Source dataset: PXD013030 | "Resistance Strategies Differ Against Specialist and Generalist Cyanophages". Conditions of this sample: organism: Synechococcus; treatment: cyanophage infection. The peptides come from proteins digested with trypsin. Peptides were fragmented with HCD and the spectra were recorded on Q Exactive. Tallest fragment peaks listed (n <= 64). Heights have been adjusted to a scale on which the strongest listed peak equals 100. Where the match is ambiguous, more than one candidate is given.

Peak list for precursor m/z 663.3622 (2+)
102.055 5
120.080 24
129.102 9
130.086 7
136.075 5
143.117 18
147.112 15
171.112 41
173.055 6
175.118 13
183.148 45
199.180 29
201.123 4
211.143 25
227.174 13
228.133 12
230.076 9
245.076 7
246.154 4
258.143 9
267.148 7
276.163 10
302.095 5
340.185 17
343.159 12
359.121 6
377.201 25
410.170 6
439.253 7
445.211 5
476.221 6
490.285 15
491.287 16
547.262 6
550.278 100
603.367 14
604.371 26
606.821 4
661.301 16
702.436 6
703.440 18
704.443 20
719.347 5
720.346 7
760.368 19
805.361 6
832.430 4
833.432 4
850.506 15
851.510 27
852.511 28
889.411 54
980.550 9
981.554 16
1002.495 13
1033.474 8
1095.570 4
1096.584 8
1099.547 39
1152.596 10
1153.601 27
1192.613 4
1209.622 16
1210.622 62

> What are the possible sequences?
ILPIEVNAWDR
Probability correct: 99%

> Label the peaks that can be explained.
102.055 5 immonium E
120.080 24 ?
129.102 9 ?
130.086 7 ?
136.075 5 ?
143.117 18 ?
147.112 15 ?
171.112 41 ?
173.055 6 ?
175.118 13 y1
183.148 45 ?
199.180 29 a2
201.123 4 ?
211.143 25 ?
227.174 13 b2
228.133 12 ?
230.076 9 ?
245.076 7 ?
246.154 4 ?
258.143 9 ?
267.148 7 ?
276.163 10 ?
302.095 5 ?
340.185 17 int PIE
343.159 12 int EVN
359.121 6 ?
377.201 25 ?
410.170 6 ?
439.253 7 int PIEV
445.211 5 y7(2+)
476.221 6 y3
490.285 15 ?
491.287 16 ?
547.262 6 y4
550.278 100 y9(2+)
603.367 14 ?
604.371 26 ?
606.821 4 y10(2+)
661.301 16 y5
702.436 6 ?
703.440 18 ?
704.443 20 ?
719.347 5 ?
720.346 7 ?
760.368 19 y6
805.361 6 ?
832.430 4 ?
833.432 4 ?
850.506 15 b8
851.510 27 ?
852.511 28 ?
889.411 54 y7
980.550 9 ?
981.554 16 ?
1002.495 13 y8
1033.474 8 ?
1095.570 4 ?
1096.584 8 ?
1099.547 39 y9
1152.596 10 ?
1153.601 27 ?
1192.613 4 ?
1209.622 16 ?
1210.622 62 ?

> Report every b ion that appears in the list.
b2 and b8.

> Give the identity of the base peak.
For m/z 550.278, the assignment is y9(2+): the last 9 residues (PIEVNAWDR), charge 2+.